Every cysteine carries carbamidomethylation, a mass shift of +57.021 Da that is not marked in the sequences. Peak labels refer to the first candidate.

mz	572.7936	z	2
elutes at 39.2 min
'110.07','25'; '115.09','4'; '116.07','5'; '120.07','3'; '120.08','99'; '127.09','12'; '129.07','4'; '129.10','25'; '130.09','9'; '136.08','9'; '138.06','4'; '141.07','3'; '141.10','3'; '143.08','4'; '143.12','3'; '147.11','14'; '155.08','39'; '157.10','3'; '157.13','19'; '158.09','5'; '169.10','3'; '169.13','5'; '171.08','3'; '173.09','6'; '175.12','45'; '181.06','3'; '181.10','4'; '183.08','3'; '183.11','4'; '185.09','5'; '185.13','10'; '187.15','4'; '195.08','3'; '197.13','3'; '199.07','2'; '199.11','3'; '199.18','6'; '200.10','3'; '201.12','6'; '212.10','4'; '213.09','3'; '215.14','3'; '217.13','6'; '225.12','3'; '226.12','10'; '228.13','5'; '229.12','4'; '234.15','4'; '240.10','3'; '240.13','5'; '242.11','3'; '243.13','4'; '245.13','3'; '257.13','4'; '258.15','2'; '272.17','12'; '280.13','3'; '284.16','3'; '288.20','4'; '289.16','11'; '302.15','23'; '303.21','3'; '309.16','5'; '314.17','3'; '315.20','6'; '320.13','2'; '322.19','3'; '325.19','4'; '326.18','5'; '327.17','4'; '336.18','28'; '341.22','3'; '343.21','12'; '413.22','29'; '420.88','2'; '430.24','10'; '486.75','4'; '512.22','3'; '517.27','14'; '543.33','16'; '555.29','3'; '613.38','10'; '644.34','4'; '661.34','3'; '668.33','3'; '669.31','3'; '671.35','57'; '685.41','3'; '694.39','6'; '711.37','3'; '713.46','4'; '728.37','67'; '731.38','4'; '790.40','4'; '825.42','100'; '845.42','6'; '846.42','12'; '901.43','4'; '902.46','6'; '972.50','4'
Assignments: 175.12 y1 +R | 343.21 y3 +PA | 430.24 y4 +S | 517.27 y5 +S | 671.35 y7 +PG | 336.18 y7^2 | 728.37 y8 +G | 825.42 y9 +P | 413.22 y9^2 | 972.50 y10 +F | 486.75 y10^2 | 173.09 b2 +AT | 158.09 y1-17 | 327.17 y7-18^2 | 155.08 b2-18 | 302.15 b3-18 | 141.10 int(PA-28) | 157.10 int(SP-28) | 169.10 int(PA) | 185.09 int(SP) | 212.10 int(GPG) | 217.13 int(FP-28) | 242.11 int(PGS) | 245.13 int(FP) | 309.16 int(PGPG) | 120.08 immonium F
Rank 1: ATFPGPGSSPAR
Confidence in the match: very strong
Not ruled out: none
Modified residues: none | Calculated mass: 1143.5673 Da | Source protein: Interleukin-1 receptor-associated kinase-like 2 (IRAK2, O43187) | Location: 136-147 | Taxon: Homo sapiens

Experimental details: Derived from Homo sapiens. Tandem mass spectra were obtained by HCD.